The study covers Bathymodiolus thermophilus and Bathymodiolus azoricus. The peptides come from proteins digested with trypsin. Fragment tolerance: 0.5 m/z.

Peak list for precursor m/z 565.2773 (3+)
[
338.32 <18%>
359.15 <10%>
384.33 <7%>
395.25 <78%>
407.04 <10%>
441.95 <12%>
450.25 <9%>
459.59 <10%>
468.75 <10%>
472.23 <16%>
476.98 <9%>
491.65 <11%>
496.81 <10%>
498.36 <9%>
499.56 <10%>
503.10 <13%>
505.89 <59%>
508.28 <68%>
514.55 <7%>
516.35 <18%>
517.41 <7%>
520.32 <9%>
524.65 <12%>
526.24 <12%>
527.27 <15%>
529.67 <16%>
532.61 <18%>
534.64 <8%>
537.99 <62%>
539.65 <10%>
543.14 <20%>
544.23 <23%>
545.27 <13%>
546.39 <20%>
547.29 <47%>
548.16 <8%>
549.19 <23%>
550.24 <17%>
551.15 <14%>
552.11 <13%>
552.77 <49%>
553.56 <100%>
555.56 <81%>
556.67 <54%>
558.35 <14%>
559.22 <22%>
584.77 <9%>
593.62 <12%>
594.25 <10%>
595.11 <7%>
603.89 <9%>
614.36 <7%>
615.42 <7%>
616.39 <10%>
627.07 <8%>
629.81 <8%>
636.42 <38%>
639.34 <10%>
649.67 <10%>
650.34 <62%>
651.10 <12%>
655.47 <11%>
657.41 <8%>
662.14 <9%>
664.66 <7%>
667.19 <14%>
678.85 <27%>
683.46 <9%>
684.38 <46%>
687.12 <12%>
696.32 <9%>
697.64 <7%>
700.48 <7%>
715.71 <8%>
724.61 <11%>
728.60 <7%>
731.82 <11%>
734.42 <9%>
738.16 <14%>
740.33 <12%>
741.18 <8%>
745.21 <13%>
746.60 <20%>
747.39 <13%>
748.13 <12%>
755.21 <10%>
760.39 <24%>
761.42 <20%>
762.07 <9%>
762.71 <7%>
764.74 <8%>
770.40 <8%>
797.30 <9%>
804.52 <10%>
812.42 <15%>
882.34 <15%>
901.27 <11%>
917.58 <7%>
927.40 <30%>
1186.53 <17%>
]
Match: VNVEEIQDMQIGYR, probability 0.99
Elemental formula: C72H116N20O25S
Monoisotopic mass: 1692.8141 Da
Matched intensity: 28%
Residues the ladder does not order: V1-E4, E5-I6
Fragment annotation:
338.32	y2
384.33	y6++
395.25	y3
441.95	y7++
505.89	y8++
508.28	y4
627.07	y10++
636.42	y5
650.34	b11++
678.85	b12++
684.38	b6
760.39	b13++
812.42	b7
927.40	b8
1186.53	b10